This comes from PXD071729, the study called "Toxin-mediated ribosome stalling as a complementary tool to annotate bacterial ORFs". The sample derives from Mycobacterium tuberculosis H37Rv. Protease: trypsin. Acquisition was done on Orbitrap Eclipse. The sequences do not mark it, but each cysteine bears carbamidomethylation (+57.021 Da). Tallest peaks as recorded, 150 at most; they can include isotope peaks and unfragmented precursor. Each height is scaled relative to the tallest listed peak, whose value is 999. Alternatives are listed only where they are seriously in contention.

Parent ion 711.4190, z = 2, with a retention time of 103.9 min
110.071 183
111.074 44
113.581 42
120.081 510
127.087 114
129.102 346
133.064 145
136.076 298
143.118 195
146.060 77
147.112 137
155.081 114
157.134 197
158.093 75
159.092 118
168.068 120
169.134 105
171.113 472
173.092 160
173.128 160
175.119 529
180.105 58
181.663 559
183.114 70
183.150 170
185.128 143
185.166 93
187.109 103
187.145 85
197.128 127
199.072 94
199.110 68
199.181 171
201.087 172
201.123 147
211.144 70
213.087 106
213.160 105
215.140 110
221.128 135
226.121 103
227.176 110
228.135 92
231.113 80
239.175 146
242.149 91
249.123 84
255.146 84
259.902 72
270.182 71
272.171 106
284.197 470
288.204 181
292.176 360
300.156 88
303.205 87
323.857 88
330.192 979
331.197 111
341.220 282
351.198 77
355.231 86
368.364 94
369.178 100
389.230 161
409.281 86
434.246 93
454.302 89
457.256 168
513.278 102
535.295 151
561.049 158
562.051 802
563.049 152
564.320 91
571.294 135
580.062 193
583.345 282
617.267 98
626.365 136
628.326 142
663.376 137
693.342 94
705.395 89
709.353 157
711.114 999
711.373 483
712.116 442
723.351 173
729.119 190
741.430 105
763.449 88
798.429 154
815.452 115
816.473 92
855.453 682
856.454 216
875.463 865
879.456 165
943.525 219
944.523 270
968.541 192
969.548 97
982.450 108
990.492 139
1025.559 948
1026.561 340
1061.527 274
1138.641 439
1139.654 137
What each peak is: {"110.071": "Imm-H", "111.074": "Imm-H 13C", "129.102": "y1-H2O", "143.118": "a2", "147.112": "y1", "171.113": "b2", "228.135": "GLG internal", "284.197": "b3", "303.205": "y3", "341.220": "IGLG internal", "355.231": "AIIG internal", "434.246": "y4", "454.302": "b5", "513.278": "y11^2", "626.365": "y13^2", "628.326": "y6", "798.429": "y8", "855.453": "y9", "856.454": "y9 13C", "968.541": "y10", "969.548": "y10 13C", "1025.559": "y11", "1026.561": "y11 13C", "1138.641": "y12", "1139.654": "y12 13C"}
Putative IDs:
- VAIIGLGGLGHMGVK, very strong
Calculated mass: 1420.8224 Da; Error: +0.7 ppm; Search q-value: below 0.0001; From protein: NADP-dependent alcohol dehydrogenase C (adhC, P9WQC5); Residues: 178-192; Organism: Mycobacterium tuberculosis; Precursor neutral mass: 1420.823 Da; Order not shown by the fragments: V1-A2, G8-L9, G10-H11, G13-V14